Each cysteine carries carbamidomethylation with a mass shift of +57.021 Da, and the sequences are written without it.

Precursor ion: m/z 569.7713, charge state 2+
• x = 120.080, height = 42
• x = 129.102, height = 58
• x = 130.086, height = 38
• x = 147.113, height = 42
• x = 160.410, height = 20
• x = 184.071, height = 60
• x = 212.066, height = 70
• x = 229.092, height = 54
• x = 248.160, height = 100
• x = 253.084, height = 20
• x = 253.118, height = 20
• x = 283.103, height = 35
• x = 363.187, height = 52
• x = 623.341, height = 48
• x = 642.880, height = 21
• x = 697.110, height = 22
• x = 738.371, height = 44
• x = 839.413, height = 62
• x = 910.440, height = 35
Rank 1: NNATDFIDTK (secure)
PTMs: none; Chemical formula: C48H75N13O19; Mass error: -1.9 ppm; Share of listed intensity explained: 81%; Backbone bonds with an ion: 7 of 9; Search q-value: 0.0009
Fragment annotation:
248.160,y2
212.066,b2-NH3
839.413,y7
129.102,y1-H2O
229.092,b2
363.187,y3
623.341,y5
738.371,y6
120.080,immonium F
147.113,y1
130.086,y1-NH3
910.440,y8
283.103,b3-NH3

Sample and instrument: Sample details: organism: Plasmodium falciparum. Protein cleavage by trypsin. Dissociation method: HCD.